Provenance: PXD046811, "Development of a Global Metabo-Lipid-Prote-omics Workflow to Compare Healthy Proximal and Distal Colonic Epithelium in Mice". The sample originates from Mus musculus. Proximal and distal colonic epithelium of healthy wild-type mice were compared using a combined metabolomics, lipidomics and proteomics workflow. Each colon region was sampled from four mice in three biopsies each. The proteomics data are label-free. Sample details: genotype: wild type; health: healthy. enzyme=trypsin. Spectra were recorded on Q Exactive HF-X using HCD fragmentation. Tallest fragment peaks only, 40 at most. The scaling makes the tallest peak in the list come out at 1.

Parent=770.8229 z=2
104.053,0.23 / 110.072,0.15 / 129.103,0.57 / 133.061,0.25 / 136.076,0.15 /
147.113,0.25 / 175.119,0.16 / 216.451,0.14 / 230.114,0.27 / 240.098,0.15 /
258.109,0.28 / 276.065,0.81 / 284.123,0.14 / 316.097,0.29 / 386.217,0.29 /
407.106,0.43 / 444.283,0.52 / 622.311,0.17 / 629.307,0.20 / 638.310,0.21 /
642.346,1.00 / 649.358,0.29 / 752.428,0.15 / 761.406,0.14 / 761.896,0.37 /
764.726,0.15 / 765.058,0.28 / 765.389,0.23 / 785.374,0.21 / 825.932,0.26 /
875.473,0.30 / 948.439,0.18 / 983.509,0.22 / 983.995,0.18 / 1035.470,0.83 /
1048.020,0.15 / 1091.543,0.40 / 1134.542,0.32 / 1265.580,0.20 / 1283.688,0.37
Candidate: DC[Carbamidomethyl]MVSYYHFYR (confidence 99%)
Elemental formula: C70H93N17O19S2
Monoisotopic mass: 1539.6275 Da
Precursor mass error: +2.4 ppm
Matched intensity: 32%
Cleavages seen: 7 of 10
Measured neutral mass: 1539.631 Da
Assigned peaks:
imm. M	104.05
imm. H	110.07
imm. Y	136.08
y1	175.12
b2	276.07
b3	407.11
y4	622.31
y5	785.37
y6	948.44
y7	1035.47
y8	1134.54
y9	1265.58